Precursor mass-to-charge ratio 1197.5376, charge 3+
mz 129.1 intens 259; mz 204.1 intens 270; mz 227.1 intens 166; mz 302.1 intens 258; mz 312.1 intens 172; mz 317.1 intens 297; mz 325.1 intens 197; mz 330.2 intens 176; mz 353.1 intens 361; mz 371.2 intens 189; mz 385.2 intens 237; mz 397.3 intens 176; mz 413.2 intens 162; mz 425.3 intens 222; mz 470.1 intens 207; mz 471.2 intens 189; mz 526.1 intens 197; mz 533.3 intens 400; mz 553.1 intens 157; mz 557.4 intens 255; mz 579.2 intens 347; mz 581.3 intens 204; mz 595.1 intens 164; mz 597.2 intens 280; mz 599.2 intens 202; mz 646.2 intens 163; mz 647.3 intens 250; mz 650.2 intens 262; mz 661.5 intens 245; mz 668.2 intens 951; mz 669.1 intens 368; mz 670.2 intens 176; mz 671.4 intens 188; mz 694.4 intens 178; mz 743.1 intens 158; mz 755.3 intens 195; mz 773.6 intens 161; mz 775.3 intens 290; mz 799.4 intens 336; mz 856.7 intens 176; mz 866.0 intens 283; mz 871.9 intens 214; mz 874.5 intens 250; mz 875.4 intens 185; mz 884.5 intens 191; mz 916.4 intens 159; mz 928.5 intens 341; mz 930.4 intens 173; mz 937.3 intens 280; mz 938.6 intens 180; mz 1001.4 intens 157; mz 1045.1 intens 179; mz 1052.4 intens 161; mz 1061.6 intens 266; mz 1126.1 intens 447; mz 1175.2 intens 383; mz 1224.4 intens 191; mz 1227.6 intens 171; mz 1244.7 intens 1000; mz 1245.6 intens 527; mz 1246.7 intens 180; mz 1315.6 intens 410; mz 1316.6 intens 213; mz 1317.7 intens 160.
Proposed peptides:
1. TADHTAAPTADGDDEEMM(+15.99)ATEVAPSSVVELTDLGK - 0.55
2. TADHTAAPTADGDDEEM(+15.99)MATEVAPSSVVELTDLGK - 0.40
The site of the modification is ambiguous.
Taxon: Mus musculus | Neutral mass: 3589.591 Da
Annotated peaks (best match): y1-H2O = 129.1; y2 = 204.1; y3 = 317.1; b4 = 425.3; b5 = 526.1; y5 = 533.3; b6-H2O = 579.2; b6 = 597.2; y6 = 646.2; b7-H2O = 650.2; b7 = 668.2; b7 M+1 = 669.1; y7 = 775.3; b16++ = 799.4; y8 = 874.5; b10 = 937.3; b18++ = 938.6; b11 = 1052.4; y21++ = 1126.1; y22-H2O++ = 1175.2; b13 = 1224.4; y12-NH3 = 1227.6; y12 = 1244.7; y12 M+1 = 1245.6; y13 = 1315.6; y13 M+1 = 1316.6

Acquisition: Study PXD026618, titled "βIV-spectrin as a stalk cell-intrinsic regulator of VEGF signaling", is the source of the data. Sampled organism(s): Mus musculus. The spectra were recorded on Orbitrap Fusion Lumos. Low-resolution MS/MS; allow 0.5 m/z on fragment masses.